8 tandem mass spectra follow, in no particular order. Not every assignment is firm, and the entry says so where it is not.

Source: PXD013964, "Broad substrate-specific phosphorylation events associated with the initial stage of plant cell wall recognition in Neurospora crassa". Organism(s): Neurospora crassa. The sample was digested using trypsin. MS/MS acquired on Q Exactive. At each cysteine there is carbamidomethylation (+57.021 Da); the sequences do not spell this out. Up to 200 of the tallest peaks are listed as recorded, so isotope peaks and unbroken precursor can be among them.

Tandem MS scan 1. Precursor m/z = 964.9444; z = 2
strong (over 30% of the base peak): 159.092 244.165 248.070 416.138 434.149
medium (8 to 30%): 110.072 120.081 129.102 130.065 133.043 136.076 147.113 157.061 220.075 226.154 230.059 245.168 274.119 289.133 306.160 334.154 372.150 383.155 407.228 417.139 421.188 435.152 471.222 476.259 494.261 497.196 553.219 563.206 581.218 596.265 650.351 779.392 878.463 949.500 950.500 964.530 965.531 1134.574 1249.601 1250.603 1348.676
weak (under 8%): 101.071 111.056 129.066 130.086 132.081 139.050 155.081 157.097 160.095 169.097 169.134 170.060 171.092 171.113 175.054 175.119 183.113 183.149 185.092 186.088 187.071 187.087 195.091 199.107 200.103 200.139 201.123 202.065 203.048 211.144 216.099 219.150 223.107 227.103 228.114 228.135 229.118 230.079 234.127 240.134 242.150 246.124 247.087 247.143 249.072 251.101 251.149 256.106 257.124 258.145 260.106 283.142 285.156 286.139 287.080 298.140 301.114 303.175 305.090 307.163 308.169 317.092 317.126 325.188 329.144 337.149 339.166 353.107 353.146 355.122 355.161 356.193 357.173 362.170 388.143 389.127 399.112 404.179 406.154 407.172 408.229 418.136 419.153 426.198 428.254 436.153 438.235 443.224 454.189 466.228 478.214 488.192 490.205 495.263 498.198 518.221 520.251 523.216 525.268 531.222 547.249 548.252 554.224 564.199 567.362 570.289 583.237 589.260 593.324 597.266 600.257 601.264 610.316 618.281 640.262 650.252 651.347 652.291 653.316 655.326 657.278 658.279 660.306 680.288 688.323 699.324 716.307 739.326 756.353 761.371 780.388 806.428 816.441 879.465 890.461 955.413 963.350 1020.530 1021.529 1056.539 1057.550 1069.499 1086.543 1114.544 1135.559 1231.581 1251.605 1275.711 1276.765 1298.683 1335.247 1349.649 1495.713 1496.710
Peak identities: 120.081 (immonium F), 129.102 (y1-18), 130.086 (y1-17), 133.043 (a1), 136.076 (immonium Y), 147.113 (y1), 157.097 (int GV), 159.092 (immonium W), 160.095 (immonium W iso1), 171.113 (int AV), 186.088 (int NA), 187.071 (int EG), 201.123 (int VE-28), 219.150 (int FV-28), 220.075 (a2), 223.107 (int SY-28), 226.154 (y2-18), 229.118 (int VE), 230.059 (b2-18), 230.079 (int DN), 242.150 (int AAV), 244.165 (y2), 245.168 (y2 iso1), 246.124 (int SW-28), 247.143 (int FV), 248.070 (b2), 249.072 (b2 iso1), 251.101 (int SY), 256.106 (int SW-18), 257.124 (int NAA), 274.119 (int SW), 286.139 (int VEG), 301.114 (int DNA), 306.160 (int WF-28), 307.163 (int WF-28 iso1), 329.144 (int VDN), 334.154 (int WF), 356.193 (int NAAV), 362.170 (int FVD), 372.150 (int DNAA), 406.154 (a3), 407.228 (y3), 408.229 (y3 iso1), 416.138 (b3-18), 417.139 (b3-18 iso1), 421.188 (int SWF), 434.149 (b3), 435.152 (b3 iso1), 436.153 (b3 iso2), 494.261 (y4), 495.263 (y4 iso1), 548.252 (int WFVD), 553.219 (a4), 554.224 (a4 iso1), 563.206 (b4-18), 581.218 (b4), 593.324 (y5), 650.351 (y6), 652.291 (a5), 680.288 (b5), 779.392 (y7), 878.463 (y8), 879.465 (y8 iso1), 949.500 (y9), 950.500 (y9 iso1), 1020.530 (y10), 1021.529 (y10 iso1), 1134.574 (y11), 1231.581 (y12-18), 1249.601 (y12), 1250.603 (y12 iso1), 1251.605 (y12 iso2), 1348.676 (y13)
Suggested sequence: CSWFVDNAAVEGVSYPK (prob. 99%)
Error: -1.7 ppm
Matched intensity: 69%
Backbone bonds with an ion: 15 of 16
Protein's organism: Neurospora crassa

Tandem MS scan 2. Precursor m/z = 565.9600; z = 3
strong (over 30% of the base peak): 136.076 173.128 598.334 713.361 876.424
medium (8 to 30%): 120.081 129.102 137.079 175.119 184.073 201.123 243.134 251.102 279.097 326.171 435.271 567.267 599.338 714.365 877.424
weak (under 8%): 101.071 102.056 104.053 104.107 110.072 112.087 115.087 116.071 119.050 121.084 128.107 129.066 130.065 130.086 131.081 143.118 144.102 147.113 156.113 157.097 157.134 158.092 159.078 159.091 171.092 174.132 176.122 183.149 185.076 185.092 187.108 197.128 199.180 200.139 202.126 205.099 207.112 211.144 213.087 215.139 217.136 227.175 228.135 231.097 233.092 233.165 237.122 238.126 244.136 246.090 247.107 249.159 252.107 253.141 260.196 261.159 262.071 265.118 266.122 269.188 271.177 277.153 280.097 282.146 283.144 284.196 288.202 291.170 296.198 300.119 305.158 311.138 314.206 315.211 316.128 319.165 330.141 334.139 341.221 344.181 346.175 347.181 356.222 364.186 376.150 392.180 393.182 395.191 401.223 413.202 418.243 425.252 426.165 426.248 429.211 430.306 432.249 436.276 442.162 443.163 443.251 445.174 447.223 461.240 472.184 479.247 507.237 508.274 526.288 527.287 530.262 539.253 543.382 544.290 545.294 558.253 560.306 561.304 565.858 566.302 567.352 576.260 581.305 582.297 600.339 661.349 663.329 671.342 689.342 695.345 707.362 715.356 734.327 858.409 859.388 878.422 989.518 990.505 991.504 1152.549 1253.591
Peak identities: 102.056 (immonium E), 112.087 (immonium R-17), 120.081 (immonium F), 121.084 (immonium F iso1), 136.076 (immonium Y), 137.079 (immonium Y iso1), 158.092 (y1-17), 173.128 (a2), 174.132 (a2 iso1), 175.119 (y1), 176.122 (y1 iso1), 199.180 (int LL-28), 201.123 (b2), 202.126 (b2 iso1), 213.087 (int ET-18), 215.139 (int LE-28), 227.175 (int LL), 231.097 (int ET), 233.165 (int FI-28), 237.122 (int TY-28), 238.126 (int TY-28 iso1), 243.134 (int LE), 244.136 (int LE iso1), 247.107 (int TY-18), 249.159 (int YI-28), 251.102 (int YD-28), 252.107 (int YD-28 iso1), 261.159 (int FI), 265.118 (int TY), 266.122 (int TY iso1), 271.177 (y2-17), 277.153 (int YI), 279.097 (int YD), 283.144 (int YF-28), 288.202 (y2), 296.198 (b3-18), 311.138 (int YF), 314.206 (b3), 315.211 (b3 iso1), 326.171 (int LET-18), 344.181 (int LET), 392.180 (int IYD), 393.182 (int IYD iso1), 418.243 (y3-17), 426.165 (int DYF), 435.271 (y3), 436.276 (y3 iso1), 442.162 (int YDY), 443.163 (int YDY iso1), 443.251 (b4), 526.288 (b5-18), 527.287 (b5-18 iso1), 539.253 (int DYFI), 544.290 (b5), 545.294 (b5 iso1), 581.305 (y4-17), 598.334 (y4), 599.338 (y4 iso1), 600.339 (y4 iso2), 689.342 (b6-18), 695.345 (y5-18), 707.362 (b6), 713.361 (y5), 714.365 (y5 iso1), 858.409 (y6-18), 859.388 (y6-17), 876.424 (y6), 877.424 (y6 iso1), 878.422 (y6 iso2), 989.518 (y7)
Suggested sequence: SLLETYIYDYFIR (prob. 99%)
Error: +1.5 ppm
Matched intensity: 73%
Backbone bonds with an ion: 11 of 12
Protein's organism: Neurospora crassa

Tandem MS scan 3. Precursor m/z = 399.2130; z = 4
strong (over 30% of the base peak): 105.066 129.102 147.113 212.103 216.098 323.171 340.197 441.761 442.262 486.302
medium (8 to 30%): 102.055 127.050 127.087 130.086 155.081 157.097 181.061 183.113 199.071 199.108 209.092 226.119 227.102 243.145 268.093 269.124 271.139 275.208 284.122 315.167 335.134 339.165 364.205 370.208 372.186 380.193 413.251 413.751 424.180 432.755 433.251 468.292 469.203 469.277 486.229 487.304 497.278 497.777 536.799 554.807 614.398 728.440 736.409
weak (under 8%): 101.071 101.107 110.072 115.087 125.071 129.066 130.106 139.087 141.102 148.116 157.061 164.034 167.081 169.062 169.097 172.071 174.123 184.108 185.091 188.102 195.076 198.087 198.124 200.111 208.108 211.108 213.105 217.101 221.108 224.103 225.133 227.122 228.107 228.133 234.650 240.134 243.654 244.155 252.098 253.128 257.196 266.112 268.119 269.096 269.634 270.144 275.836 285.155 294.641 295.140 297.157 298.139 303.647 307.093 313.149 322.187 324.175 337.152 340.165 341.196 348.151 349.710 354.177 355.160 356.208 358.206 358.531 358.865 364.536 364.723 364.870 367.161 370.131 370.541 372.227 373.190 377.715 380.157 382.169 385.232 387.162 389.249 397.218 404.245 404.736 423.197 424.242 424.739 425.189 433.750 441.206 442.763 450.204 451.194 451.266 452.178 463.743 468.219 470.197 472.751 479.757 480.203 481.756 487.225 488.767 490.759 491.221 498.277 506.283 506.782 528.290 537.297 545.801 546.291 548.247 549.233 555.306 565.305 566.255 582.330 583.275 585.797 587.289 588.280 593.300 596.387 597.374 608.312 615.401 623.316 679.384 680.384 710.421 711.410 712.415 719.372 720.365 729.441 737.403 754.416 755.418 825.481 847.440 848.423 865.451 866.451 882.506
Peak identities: 101.071 (immonium Q), 101.107 (immonium K), 102.055 (immonium E), 127.087 (int GP-28), 129.102 (y1-18), 130.086 (y1-17), 130.106 (y1-18 iso1), 147.113 (y1), 148.116 (y1 iso1), 155.081 (int GP), 157.097 (int VG), 172.071 (int GN), 184.108 (int NP-28), 188.102 (a2), 198.087 (b2-18), 199.071 (b2-17), 199.108 (int PE-28), 200.111 (int PE-28 iso1), 209.092 (int PE-18), 212.103 (int NP), 213.105 (int NP iso1), 216.098 (b2), 217.101 (b2 iso1), 227.102 (int PE), 228.107 (int PE iso1), 228.133 (int QV), 243.145 (int NK), 243.654 (y4(2+)), 244.155 (y4(2+) iso1), 257.196 (y2-18), 266.112 (int PEG-18), 269.124 (int GNP), 271.139 (int VGN), 275.208 (y2), 275.836 (y7(3+)), 284.122 (int PEG), 285.155 (int QVG), 297.157 (b3-18), 298.139 (b3-17), 315.167 (b3), 340.197 (int PNK), 354.177 (b4-18), 355.160 (b4-17), 356.208 (y6-17(2+)), 364.723 (y6(2+)), 370.208 (y10(3+)), 370.541 (y10(3+) iso1), 372.186 (b4), 372.227 (y3-17), 373.190 (b4 iso1), 389.249 (y3), 397.218 (int GPNK), 404.736 (y7-17(2+)), 413.251 (y7(2+)), 413.751 (y7(2+) iso1), 433.251 (y8-17(2+)), 433.750 (y8-17(2+) iso1), 441.761 (y8(2+)), 442.262 (y8(2+) iso1), 442.763 (y8(2+) iso2), 468.219 (b5-18), 468.292 (y4-18), 469.203 (b5-17), 469.277 (y4-17), 486.229 (b5), 486.302 (y4), 487.304 (y4 iso1), 497.278 (y9-18(2+)), 497.777 (y9-18(2+) iso1), 498.277 (y9-18(2+) iso2), 506.283 (y9(2+)), 506.782 (y9(2+) iso1), 545.801 (y10-18(2+)), 546.291 (y10-17(2+)), 554.807 (y10(2+)), 555.306 (y10(2+) iso1), 566.255 (b6-17), 583.275 (b6), 597.374 (y5-17), 614.398 (y5), 615.401 (y5 iso1), 623.316 (int PEGPNK), 679.384 (int PNKPNK), 711.410 (y6-17), 712.415 (y6-17 iso1), 728.440 (y6), 729.441 (y6 iso1), 825.481 (y7), 882.506 (y8)
Suggested sequence: SQVGNPEGPNKPNKK (prob. 99%)
Error: -2.6 ppm
Matched intensity: 69%
Backbone bonds with an ion: 13 of 14
Protein's organism: Neurospora crassa

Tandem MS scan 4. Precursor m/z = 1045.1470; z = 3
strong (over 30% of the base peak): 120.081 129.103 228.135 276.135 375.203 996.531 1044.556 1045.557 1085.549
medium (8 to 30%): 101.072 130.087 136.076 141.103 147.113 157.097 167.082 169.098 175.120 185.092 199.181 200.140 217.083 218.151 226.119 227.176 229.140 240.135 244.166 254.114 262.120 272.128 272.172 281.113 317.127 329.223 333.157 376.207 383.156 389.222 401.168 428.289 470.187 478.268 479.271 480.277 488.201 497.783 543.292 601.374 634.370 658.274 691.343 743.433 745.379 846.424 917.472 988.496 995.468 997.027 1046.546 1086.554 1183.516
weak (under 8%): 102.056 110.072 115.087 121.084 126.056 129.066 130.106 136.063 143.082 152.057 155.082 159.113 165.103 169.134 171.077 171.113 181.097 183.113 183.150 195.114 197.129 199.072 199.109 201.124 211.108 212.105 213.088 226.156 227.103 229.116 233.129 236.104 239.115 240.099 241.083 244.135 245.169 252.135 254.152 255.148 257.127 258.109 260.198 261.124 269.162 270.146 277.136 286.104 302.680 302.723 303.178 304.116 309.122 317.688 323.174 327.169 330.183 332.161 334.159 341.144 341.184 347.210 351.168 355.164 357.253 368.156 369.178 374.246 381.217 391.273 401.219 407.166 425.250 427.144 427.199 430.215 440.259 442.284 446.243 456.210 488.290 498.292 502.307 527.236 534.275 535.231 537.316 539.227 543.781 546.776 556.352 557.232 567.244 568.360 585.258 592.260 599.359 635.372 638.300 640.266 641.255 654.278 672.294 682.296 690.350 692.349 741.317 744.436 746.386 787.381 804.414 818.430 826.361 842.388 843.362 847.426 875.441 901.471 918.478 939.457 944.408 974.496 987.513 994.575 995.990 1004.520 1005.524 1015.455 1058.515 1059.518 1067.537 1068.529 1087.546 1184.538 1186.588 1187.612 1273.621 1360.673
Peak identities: 101.072 (immonium Q), 102.056 (immonium E), 120.081 (immonium F), 121.084 (immonium F iso1), 129.103 (y1-18), 130.087 (y1-17), 130.106 (y1-18 iso1), 147.113 (y1), 199.181 (a2), 227.176 (b2), 240.135 (int PAA), 252.135 (int TPA-18), 254.114 (int SSP-18), 260.198 (y2), 270.146 (int TPA), 272.128 (int SSP), 286.104 (int SSE-18), 304.116 (int SSE), 329.223 (y3-98), 341.184 (int TPAA), 369.178 (int SPSP), 374.246 (b3), 375.203 (int FQV), 376.207 (int FQV iso1), 389.222 (int IFQ), 401.168 (int PSSE), 427.199 (y3), 428.289 (y4-98), 456.210 (int PSPSS), 488.201 (int PSSES), 488.290 (int IFQV), 502.307 (b4), 535.231 (y10-17(2+)), 543.292 (y11-98(2+)), 585.258 (int PSPSSE), 592.260 (y11(2+)), 601.374 (b5), 745.379 (y7-98), 746.386 (y7-98 iso1), 818.430 (b7), 843.362 (y7), 846.424 (y8-98), 847.426 (y8-98 iso1), 917.472 (y9-98), 918.478 (y9-98 iso1), 944.408 (y8), 987.513 (b9-17), 988.496 (y10-98), 1004.520 (b9), 1015.455 (y9), 1085.549 (y11-98), 1086.554 (y11-98 iso1), 1183.516 (y11), 1186.588 (y12-98), 1273.621 (y13-98), 1360.673 (y14-98)
Suggested sequence: LIFQVCGVSSPSPSSESSTPAATSDDVS[+79.9663]IK (prob. 90%)
Error: -0.6 ppm
Matched intensity: 35%
Backbone bonds with an ion: 13 of 29
Protein's organism: Neurospora crassa

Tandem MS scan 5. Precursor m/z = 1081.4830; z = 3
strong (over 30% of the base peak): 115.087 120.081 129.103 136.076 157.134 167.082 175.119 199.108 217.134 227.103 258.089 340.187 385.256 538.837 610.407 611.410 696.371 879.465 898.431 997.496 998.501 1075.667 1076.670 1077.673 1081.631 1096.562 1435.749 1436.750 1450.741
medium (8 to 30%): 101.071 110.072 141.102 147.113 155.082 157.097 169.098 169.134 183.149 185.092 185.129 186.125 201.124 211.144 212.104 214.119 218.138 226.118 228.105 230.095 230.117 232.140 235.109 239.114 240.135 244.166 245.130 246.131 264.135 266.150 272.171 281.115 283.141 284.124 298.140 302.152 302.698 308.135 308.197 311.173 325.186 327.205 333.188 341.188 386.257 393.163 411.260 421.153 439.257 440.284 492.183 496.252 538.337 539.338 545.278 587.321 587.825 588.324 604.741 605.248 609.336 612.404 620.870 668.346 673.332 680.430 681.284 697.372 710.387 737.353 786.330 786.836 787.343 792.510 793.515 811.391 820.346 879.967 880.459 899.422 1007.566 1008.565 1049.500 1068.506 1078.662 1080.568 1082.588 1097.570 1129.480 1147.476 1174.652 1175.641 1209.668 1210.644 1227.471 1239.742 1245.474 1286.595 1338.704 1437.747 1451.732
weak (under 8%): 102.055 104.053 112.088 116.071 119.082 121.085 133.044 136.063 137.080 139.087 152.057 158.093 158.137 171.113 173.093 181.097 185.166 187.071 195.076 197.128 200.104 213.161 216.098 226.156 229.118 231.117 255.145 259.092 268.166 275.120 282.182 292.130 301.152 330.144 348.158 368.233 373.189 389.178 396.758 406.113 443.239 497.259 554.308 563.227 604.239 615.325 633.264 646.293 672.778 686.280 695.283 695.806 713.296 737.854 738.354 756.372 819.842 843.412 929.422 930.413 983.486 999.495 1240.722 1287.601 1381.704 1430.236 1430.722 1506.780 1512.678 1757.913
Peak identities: 101.071 (immonium Q), 102.055 (immonium E), 104.053 (immonium M), 112.088 (immonium R-17), 133.044 (immonium C(cam)), 136.076 (immonium Y), 137.080 (immonium Y iso1), 158.093 (y1-17), 169.098 (b2-17), 175.119 (y1), 186.125 (b2), 199.108 (b4-17(2+)), 232.140 (y2), 240.135 (int AAP), 264.135 (b5-18(2+)), 283.141 (b3-18), 284.124 (b3-17), 298.140 (int APE), 301.152 (b3), 333.188 (y3), 340.187 (int PEL), 341.188 (int PEL iso1), 373.189 (int LMQ), 421.153 (int PCY), 439.257 (int PELV), 496.252 (y4), 497.259 (y4 iso1), 545.278 (b5), 563.227 (int PCYAA), 609.336 (y5), 673.332 (b6), 696.371 (y6), 697.372 (y6 iso1), 756.372 (b7-18), 811.391 (y7), 819.842 (b15-98(2+)), 820.346 (b15-98(2+) iso1), 843.412 (b8-98), 898.431 (y8), 997.496 (y9), 998.501 (y9 iso1), 1096.562 (y10), 1097.570 (y10 iso1), 1147.476 (b11-98), 1209.668 (y11), 1227.471 (b11-18), 1245.474 (b11), 1338.704 (y12), 1435.749 (y13), 1436.750 (y13 iso1), 1437.747 (y13 iso2), 1506.780 (y14)
Suggested sequence: KGDLMQTS[+79.9663]CGSPCYAAPELVVSDSLYTGR (prob. 40%); KGDLMQT[+79.9663]SCGSPCYAAPELVVSDSLYTGR (prob. 35%); KGDLMQTSCGS[+79.9663]PCYAAPELVVSDSLYTGR (prob. 20%)
The peaks do not settle the modification site.
Protein's organism: Neurospora crassa

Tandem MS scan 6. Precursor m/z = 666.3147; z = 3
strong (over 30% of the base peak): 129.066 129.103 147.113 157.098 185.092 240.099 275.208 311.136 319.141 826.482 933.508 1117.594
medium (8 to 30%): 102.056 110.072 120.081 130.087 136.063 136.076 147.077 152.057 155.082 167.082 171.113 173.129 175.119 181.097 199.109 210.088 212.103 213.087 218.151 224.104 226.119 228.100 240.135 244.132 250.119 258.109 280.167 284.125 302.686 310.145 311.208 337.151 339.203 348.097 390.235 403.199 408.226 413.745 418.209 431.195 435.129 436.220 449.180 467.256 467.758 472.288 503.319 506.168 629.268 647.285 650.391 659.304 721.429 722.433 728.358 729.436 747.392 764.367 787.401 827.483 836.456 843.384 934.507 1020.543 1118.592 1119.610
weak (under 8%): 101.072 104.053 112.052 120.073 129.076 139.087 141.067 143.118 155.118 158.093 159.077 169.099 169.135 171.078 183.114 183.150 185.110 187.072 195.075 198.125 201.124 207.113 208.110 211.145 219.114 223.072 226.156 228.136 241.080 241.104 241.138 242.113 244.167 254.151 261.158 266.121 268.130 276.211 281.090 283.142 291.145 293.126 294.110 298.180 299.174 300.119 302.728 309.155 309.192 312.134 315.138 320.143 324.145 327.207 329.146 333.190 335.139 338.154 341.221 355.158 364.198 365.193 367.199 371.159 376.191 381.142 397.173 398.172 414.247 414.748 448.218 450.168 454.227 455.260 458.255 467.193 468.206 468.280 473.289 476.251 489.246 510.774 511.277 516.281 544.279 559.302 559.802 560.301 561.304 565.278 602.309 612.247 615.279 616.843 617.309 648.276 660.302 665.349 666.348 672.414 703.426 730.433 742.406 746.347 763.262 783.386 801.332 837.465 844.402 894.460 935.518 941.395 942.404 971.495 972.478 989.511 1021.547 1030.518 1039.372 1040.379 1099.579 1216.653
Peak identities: 101.072 (immonium Q), 102.056 (a1), 120.081 (immonium F), 129.103 (y1-18), 130.087 (y1-17), 147.113 (y1), 240.099 (b2-18), 241.080 (b2-17), 241.104 (b2-18 iso1), 258.109 (b2), 275.208 (y2), 276.211 (y2 iso1), 280.167 (int PTV-18), 284.125 (int PDA), 298.180 (int PTV), 300.119 (int SPD), 311.136 (b3-18), 329.146 (b3), 371.159 (int SPDA), 376.191 (int FLD), 390.235 (y3), 397.173 (int PSPD), 431.195 (int PDAF), 458.255 (y8-18(2+)), 467.256 (y8(2+)), 467.758 (y8(2+) iso1), 503.319 (y4), 510.774 (y9(2+)), 511.277 (y9(2+) iso1), 544.279 (int PDAFL), 559.302 (y10(2+)), 559.802 (y10(2+) iso1), 560.301 (y10(2+) iso2), 615.279 (int PSPDAF), 650.391 (y5), 659.304 (int PDAFLD), 660.302 (int PDAFLD iso1), 703.426 (y6-18), 721.429 (y6), 722.433 (y6 iso1), 742.406 (y14-98(2+)), 763.262 (b7-18), 836.456 (y7), 837.465 (y7 iso1), 933.508 (y8), 934.507 (y8 iso1), 935.518 (y8 iso2), 1020.543 (y9), 1021.547 (y9 iso1), 1099.579 (y10-18), 1117.594 (y10), 1118.592 (y10 iso1), 1216.653 (y11)
Suggested sequence: EQASS[+79.9663]PTVPSPDAFLDKK (prob. 70%); EQAS[+79.9663]SPTVPSPDAFLDKK (prob. 20%); EQASSPT[+79.9663]VPSPDAFLDKK (prob. 5%)
The peaks do not settle the modification site.
Protein's organism: Neurospora crassa

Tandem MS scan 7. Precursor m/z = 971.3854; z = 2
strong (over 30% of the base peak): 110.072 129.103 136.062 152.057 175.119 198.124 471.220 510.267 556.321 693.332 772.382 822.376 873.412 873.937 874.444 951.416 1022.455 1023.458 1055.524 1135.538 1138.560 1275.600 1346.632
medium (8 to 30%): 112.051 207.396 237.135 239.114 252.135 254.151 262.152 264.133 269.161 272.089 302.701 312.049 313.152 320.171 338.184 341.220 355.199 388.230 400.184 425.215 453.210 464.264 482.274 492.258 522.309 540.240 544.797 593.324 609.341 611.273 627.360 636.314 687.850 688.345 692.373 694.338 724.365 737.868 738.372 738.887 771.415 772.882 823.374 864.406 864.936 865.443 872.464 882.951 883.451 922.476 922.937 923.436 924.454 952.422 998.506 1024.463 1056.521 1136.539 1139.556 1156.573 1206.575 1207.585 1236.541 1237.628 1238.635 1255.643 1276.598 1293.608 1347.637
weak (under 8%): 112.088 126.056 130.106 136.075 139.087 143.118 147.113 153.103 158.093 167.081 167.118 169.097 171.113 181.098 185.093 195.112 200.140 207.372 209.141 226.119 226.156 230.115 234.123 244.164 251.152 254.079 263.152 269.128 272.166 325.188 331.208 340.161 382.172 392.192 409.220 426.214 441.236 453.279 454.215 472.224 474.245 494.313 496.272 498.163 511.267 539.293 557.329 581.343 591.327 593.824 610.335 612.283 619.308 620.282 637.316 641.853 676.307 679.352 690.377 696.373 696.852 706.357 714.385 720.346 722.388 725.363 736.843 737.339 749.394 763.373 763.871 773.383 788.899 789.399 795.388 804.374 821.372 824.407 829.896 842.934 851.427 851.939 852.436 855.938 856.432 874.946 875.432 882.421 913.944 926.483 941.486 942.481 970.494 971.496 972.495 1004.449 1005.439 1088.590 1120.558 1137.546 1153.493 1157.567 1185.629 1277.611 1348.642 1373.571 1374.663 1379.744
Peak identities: 112.088 (immonium R-17), 136.075 (immonium Y), 158.093 (y1-17), 175.119 (y1), 262.152 (y2), 272.089 (b3-98), 400.184 (b4-98), 425.215 (y3), 426.214 (y3 iso1), 471.220 (b5-98), 472.224 (b5-98 iso1), 498.163 (b4), 636.314 (y5), 637.316 (y5 iso1), 676.307 (y6-17), 693.332 (y6), 694.338 (y6 iso1), 737.868 (y14-98(2+)), 738.372 (y14-98(2+) iso1), 821.372 (y15-18(2+)), 822.376 (y7), 823.374 (y7 iso1), 951.416 (y8), 952.422 (y8 iso1), 1004.449 (y9-18), 1022.455 (y9), 1023.458 (y9 iso1), 1024.463 (y9 iso2), 1135.538 (y10), 1136.539 (y10 iso1), 1137.546 (y10 iso2), 1206.575 (y11), 1207.585 (y11 iso1), 1275.600 (y12-98), 1276.598 (y12-98 iso1), 1277.611 (y12-98 iso2), 1346.632 (y13-98), 1347.637 (y13-98 iso1), 1348.642 (y13-98 iso2), 1373.571 (y12)
Suggested sequence: S[+79.9663]DSKAS[+79.9663]AIAEEGPNYSR (prob. 70%); SDS[+79.9663]KAS[+79.9663]AIAEEGPNYSR (prob. 25%)
The peaks do not settle the modification site.
Protein's organism: Neurospora crassa

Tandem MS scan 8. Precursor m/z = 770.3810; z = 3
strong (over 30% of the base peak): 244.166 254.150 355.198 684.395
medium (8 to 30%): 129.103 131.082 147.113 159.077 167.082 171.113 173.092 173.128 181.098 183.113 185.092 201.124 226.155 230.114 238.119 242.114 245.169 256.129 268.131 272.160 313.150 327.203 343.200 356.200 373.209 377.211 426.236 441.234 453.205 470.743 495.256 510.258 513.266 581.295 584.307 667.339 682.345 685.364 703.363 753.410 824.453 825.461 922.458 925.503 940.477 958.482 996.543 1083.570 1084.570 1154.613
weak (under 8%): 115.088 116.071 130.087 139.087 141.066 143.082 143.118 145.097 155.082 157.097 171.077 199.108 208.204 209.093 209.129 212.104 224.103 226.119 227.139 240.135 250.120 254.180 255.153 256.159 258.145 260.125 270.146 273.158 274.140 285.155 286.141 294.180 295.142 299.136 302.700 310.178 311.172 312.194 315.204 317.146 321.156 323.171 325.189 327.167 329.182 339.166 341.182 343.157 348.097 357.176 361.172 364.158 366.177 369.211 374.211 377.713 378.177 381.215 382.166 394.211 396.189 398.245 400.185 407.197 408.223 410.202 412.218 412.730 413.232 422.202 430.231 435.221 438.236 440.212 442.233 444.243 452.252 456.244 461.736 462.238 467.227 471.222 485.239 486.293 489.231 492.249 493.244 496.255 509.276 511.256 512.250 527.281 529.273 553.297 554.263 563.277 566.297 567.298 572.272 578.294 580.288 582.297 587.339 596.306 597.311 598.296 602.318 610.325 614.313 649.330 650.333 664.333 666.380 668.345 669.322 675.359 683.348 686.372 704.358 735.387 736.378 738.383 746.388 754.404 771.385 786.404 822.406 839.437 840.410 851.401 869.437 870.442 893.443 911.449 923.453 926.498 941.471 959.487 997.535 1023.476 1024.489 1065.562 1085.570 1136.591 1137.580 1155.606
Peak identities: 115.088 (int AA-28), 129.103 (y1-18), 130.087 (y1-17), 131.082 (int SA-28), 141.066 (int SA-18), 143.082 (int AA), 143.118 (int AV-28), 145.097 (int TA-28), 147.113 (y1), 155.082 (int TA-18), 157.097 (int PS-28), 159.077 (int SA), 167.082 (int PS-18), 171.113 (int AV), 173.092 (int TA), 173.128 (a2), 181.098 (int TP-18), 183.113 (b2-18), 185.092 (int PS), 199.108 (int TP), 201.124 (b2), 212.104 (int SAA-18), 226.155 (y2-18), 227.139 (y2-17), 230.114 (int SAA), 238.119 (int PSA-18), 240.135 (int SAV-18), 242.114 (int AST-18), 244.166 (y2), 245.169 (y2 iso1), 254.150 (b3-18), 255.153 (b3-18 iso1), 256.129 (int PSA), 256.159 (b3-18 iso2), 258.145 (int SAV), 260.125 (int AST), 268.131 (int TPS-18), 270.146 (int ATP), 272.160 (b3), 274.140 (int TAT), 286.141 (int TPS), 294.180 (int PTL-18), 312.194 (int PTL), 315.204 (a4), 317.146 (int SAAS), 325.189 (b4-18), 329.182 (int SAVA), 343.200 (b4), 355.198 (y3-18), 356.200 (y3-18 iso1), 357.176 (int ATPS), 361.172 (int STAT), 373.209 (y3), 374.211 (y3 iso1), 377.211 (y7-98(2+)), 377.713 (y7-98(2+) iso1), 412.218 (b5-18), 412.730 (y8-98(2+)), 426.236 (int PSAVA), 430.231 (b5), 441.234 (int PTLE), 442.233 (int PTLE iso1), 453.205 (y8-17(2+)), 486.293 (y4), 513.266 (b6-18), 584.307 (b7-18), 587.339 (y5), 602.318 (b7), 666.380 (y6-18), 684.395 (y6), 703.363 (b8), 753.410 (y7-98), 824.453 (y8-98), 825.461 (y8-98 iso1), 851.401 (y7), 869.437 (b10-18), 870.442 (b10-18 iso1), 925.503 (y9-98), 926.498 (y9-98 iso1), 940.477 (b11-18), 958.482 (b11), 959.487 (b11 iso1), 996.543 (y10-98), 1023.476 (y9), 1083.570 (y11-98), 1084.570 (y11-98 iso1), 1085.570 (y11-98 iso2), 1154.613 (y12-98)
Suggested sequence: LSAASTATPSAVASATAS[+79.9663]PTLEPK (prob. 99%)
Error: +0.5 ppm
Matched intensity: 66%
Backbone bonds with an ion: 15 of 23
Protein's organism: Neurospora crassa